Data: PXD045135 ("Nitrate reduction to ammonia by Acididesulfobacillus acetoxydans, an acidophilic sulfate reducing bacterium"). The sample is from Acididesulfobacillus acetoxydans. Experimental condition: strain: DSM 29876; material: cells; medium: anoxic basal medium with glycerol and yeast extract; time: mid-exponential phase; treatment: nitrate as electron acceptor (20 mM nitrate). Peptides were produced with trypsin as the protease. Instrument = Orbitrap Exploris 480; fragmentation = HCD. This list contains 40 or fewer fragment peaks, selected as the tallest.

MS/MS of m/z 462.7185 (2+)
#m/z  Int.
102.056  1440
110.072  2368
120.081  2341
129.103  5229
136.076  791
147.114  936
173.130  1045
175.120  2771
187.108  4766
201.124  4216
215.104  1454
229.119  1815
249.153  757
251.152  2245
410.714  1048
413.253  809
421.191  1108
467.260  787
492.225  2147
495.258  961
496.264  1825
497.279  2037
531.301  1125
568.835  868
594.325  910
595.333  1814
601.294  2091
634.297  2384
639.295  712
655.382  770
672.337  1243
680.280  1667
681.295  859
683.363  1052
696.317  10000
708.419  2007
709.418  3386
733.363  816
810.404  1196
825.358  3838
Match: VEGFAMDR 0.99
PTMs: none | Monoisotopic mass: 923.4171 Da | Error: +5.8 ppm | Matched intensity: 38% | Protein match: Cytidylyltransferase (DEACI_2066, A0A8S0WI83) | Organism: Acididesulfobacillus acetoxydans | Observed mass: 923.422 Da
Peak labels: E immonium (102.056) | F immonium (120.081) | y1 (175.120) | a2 (201.124) | b2 (229.119) | y3 (421.191) | y4 (492.225) | y5 (639.295) | y6 (696.317) | y7 (825.358)